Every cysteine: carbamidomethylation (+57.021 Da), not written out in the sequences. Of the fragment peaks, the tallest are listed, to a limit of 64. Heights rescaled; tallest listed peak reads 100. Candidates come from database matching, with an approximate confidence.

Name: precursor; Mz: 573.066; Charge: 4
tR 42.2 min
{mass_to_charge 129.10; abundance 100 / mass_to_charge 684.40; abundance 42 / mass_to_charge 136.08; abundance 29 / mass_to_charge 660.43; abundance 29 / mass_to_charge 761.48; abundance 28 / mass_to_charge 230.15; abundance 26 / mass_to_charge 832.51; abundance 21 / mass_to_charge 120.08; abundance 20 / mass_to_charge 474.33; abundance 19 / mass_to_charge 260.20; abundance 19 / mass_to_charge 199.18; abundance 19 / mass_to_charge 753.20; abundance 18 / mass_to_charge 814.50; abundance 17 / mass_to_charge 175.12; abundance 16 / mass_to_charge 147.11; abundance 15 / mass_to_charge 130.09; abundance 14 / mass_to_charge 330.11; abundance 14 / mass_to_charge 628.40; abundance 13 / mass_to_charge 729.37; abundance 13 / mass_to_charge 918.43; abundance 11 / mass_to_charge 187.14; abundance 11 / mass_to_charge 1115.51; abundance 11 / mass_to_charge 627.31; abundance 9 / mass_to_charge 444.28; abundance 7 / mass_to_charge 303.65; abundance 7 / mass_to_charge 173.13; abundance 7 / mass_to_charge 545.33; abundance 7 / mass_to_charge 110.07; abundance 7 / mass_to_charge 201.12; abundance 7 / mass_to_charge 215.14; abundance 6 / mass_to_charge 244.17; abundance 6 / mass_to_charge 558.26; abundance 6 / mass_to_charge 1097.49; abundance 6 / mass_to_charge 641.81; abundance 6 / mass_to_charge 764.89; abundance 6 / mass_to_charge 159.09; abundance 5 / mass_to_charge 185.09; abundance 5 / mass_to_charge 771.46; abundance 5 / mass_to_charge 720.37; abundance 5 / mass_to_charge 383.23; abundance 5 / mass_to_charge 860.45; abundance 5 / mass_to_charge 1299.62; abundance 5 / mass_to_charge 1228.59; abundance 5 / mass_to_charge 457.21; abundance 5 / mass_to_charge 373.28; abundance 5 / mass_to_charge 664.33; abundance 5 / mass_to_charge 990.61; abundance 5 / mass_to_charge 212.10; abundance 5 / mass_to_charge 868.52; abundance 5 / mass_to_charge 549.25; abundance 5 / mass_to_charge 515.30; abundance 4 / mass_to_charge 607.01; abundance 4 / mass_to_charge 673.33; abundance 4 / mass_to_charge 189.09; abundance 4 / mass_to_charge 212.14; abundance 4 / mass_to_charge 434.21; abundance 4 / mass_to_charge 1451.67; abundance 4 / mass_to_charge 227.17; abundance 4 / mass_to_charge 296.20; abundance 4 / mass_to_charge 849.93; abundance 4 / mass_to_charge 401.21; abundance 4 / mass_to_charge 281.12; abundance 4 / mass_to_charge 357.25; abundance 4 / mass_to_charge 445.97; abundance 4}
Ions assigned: y1 +K 147.11, y2 +L 260.20, y3 +L 373.28, y3++ 187.14, y4 +T 474.33, y6 +SV 660.43, y7 +T 761.48, y8 +A 832.51, b2 +TK 230.15, b13++ 729.37, b14++ +A 764.89, y1-H2O 129.10, y1-NH3 130.09, y8-H2O 814.50, b2-H2O 212.14, b13-H2O++ 720.37, b16-H2O++ 849.93, VT-CO internal 173.13, TS internal 189.09, LL-CO internal 199.18, VT internal 201.12, PN internal 212.10, TL internal 215.14, LL internal 227.17, Imm-H 110.07, Imm-Y 136.08
Putative IDs:
1. TKPNTKDHGYTTLATSVTLLK 90%
PTMs: none
Chemical formula: C101H169N27O33
Intensity explained: 58%
Bond coverage: 8 of 20
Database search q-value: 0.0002
Taxon: Homo sapiens

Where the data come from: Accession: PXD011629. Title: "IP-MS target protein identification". The sample: material: SDS-PAGE gel band of immunoprecipitate; treatment: immunoprecipitation with monoclonal antibody; extract: antibody pull-down, in-gel digest. For digestion, trypsin was used. These are HCD spectra.